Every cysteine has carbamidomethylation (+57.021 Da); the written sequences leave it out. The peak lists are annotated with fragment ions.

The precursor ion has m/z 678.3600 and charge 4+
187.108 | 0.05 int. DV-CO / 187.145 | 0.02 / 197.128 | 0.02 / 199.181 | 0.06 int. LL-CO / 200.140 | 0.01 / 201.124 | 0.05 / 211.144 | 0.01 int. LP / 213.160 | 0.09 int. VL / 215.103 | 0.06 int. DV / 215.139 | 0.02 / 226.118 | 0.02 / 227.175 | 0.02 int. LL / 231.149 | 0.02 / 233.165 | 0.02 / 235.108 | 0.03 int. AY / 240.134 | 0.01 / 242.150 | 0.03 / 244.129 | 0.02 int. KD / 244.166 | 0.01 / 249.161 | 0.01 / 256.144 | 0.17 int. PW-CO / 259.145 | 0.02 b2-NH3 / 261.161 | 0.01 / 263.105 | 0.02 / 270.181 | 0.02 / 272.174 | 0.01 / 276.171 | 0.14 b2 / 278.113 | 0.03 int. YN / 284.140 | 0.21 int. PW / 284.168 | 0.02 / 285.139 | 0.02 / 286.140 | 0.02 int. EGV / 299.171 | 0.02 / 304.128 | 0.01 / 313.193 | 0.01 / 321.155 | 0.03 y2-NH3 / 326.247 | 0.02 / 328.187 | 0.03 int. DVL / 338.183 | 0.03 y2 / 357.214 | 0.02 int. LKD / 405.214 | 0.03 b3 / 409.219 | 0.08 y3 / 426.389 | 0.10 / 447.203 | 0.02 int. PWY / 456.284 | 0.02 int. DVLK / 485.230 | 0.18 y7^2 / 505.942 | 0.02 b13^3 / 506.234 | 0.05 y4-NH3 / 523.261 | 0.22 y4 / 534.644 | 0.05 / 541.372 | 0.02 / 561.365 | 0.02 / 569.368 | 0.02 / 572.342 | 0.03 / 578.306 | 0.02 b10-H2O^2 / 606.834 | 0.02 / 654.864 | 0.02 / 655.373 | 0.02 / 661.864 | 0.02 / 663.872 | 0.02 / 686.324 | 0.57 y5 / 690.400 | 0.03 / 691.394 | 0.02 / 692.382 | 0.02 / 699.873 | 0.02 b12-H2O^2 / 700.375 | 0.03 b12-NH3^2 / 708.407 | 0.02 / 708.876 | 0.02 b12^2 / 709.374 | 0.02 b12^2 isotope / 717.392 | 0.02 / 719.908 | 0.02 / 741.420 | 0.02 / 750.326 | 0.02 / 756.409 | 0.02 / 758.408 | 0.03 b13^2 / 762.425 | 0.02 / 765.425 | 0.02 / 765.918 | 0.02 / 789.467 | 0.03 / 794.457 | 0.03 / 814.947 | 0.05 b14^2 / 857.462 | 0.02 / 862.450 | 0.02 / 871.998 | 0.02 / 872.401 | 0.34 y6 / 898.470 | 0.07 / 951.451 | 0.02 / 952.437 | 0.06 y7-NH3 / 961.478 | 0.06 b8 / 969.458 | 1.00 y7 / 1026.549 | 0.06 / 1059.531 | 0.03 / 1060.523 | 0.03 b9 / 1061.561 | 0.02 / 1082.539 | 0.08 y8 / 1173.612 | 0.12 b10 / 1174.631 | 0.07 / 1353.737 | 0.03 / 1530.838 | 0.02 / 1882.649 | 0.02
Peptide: FKEEGVRDVLKDVLLPWYNAYR
Match probability: 0.99
Modified residues: none
Precursor error: -6.3 ppm
Backbone bonds with an ion: 14 of 21
Order not shown by the fragments: F1-K2, E4-D8, K11-D12, Y21-R22

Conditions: This one is from Homo sapiens. Recorded for this sample: material: eutopic endometrial stromal cells; clinical group: control (no endometriosis); method: SILAC spike-in standard, Q Exactive LC-MS/MS. Proteins were cut into peptides with trypsin. Peptide fragmentation: HCD.